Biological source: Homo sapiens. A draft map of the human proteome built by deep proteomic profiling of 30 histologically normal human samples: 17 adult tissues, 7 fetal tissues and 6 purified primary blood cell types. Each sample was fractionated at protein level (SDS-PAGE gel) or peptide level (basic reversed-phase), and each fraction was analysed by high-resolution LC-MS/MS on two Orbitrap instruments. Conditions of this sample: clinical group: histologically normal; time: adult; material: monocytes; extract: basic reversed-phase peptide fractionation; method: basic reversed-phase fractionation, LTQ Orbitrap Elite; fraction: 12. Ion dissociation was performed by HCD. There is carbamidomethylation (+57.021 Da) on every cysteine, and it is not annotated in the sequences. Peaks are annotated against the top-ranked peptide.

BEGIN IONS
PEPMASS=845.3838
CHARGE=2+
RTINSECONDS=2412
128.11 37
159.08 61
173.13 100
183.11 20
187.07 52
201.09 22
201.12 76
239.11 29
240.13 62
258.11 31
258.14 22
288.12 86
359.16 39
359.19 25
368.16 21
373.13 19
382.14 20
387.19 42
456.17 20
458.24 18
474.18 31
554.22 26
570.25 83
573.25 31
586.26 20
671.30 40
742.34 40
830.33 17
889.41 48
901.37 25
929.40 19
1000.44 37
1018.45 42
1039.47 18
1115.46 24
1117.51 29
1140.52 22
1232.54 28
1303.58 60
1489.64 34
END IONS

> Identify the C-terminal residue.
Valine, symbol V.

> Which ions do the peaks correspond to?
int(TG): 159.08
a2: 173.13
b2-H2O: 183.11
int(GE): 187.07
int(EA): 201.09
b2: 201.12
int(TH): 239.11
b3-H2O: 240.13
int(GEA): 258.11
b3: 258.14
int(TGE): 288.12
int(TGEA): 359.16
a4: 359.19
int(THE): 368.16
int(GEAD): 373.13
int(HED): 382.14
b4: 387.19
y5: 570.25
b6: 573.25
y6: 671.30
y7: 742.34
y8: 889.41
y9-H2O: 1000.44
y9: 1018.45
y10: 1117.51
y11: 1232.54
y12: 1303.58
y14: 1489.64

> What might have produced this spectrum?
* VTGEADVEFATHEDAV, probability 99%

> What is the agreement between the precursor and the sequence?
Calculated m/z: 845.3838; error: +0.1 ppm.

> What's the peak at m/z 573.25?
The peak at m/z 573.25 is the ion b6, which here means the first 6 residues (VTGEAD), charge 1+.